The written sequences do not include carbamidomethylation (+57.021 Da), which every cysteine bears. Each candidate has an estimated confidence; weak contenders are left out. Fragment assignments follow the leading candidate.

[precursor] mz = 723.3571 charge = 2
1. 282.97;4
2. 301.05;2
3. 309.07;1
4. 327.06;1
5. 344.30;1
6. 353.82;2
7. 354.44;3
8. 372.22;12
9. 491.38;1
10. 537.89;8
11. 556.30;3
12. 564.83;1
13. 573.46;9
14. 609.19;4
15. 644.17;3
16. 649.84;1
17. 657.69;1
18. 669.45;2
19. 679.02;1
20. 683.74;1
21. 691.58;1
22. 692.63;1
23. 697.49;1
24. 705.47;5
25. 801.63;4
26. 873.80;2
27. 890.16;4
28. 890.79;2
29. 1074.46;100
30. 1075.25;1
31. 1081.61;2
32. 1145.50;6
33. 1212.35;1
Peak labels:
- 890.16: y9
- 1074.46: y11 +PS
- 537.89: y11 2+
- 1145.50: y12 +A
- 573.46: y12 2+
- 609.19: y13 2+ +A
- 644.17: y14 2+ +A
- 301.05: b4
- 372.22: b5 +A
- 556.30: b7 +PS
- 282.97: b4-H2O
Best match: SAAAAPSPAACGTVSK
P(correct): 90%
Not ruled out: none
Modified residues: only the fixed ones; Formula: C59H100N18O22S; Calculated mass: 1444.6980 Da; Error: +1.1 ppm; Bonds covered: 5 of 15; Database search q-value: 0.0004; Protein: Diol dehydratase small subunit (pduE, A0A1F2PGS5); Observed mass: 1444.700 Da; Termini: one end was not made by the enzyme

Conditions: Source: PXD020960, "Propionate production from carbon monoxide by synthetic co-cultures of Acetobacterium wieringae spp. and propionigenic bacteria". The study's record names Acetobacterium wieringae and Anaerotignum neopropionicum DSM 3847. The sample: strain: Acetobacterium wieringae strain JM + Anaerotignum neopropionicum DSM 3847; material: cell pellet; treatment: carbon monoxide with 20 mM acetate; medium: basal medium with 1 mM formate, 0.1 g/L yeast extract, 20 mM acetate, CO/N2/CO2 (50:30:20) headspace; time: day 15; extract: SDS lysate, in-gel trypsin digest; fraction: gel slice 1. Enzyme: trypsin. The fragmentation method was CID, and the measurements were made on LTQ Orbitrap. Fragments were measured at unit resolution, so match them within 0.5 m/z.